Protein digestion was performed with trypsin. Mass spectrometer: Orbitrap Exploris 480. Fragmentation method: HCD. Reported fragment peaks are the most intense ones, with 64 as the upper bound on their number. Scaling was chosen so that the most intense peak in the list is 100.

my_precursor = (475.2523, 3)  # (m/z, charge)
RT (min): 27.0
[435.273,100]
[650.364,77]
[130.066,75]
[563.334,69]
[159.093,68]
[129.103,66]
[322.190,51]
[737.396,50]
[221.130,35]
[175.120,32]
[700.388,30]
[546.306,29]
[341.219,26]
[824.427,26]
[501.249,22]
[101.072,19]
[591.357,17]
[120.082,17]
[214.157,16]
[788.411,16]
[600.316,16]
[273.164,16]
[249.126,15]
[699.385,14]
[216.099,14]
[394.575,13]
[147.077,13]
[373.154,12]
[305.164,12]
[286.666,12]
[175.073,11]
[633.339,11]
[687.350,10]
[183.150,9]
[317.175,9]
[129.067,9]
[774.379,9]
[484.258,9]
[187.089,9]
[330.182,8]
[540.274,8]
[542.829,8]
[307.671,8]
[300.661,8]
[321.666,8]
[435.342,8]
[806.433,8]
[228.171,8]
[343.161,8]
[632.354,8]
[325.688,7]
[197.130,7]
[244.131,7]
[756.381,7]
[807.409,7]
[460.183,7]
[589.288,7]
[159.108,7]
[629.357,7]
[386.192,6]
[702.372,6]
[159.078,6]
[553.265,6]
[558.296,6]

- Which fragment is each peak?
  y1 +R (175.120), y2 +F (322.190), y3 +L (435.273), y4 +Q (563.334), y5 +S (650.364), y5^2 (325.688), y6 +S (737.396), y7 +S (824.427), b2 +VK (228.171), b5 +DAW (600.316), b5^2 (300.661), b6 +S (687.350), b7 +S (774.379), y2-NH3 (305.164), y4-NH3 (546.306), y5-H2O (632.354), y5-NH3 (633.339), y5-NH3^2 (317.175), y7-NH3 (807.409), b7-H2O (756.381), int(SS-CO) (147.077), int(SS) (175.073), int(SQ) (216.099), int(KD) (244.131), int(DAW) (373.154), int(DAWS) (460.183), int(KDAW) (501.249), immonium Q (101.072), immonium F (120.082), immonium W (159.093)

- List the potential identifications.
  1. VKDAWSSSQLFR: 0.98

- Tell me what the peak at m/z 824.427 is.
  m/z 824.427, ion y7, the last 7 residues (SSSQLFR), charge 1+.

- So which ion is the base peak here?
  The peak at m/z 435.273 is y3: the last 3 residues (LFR), charge 1+.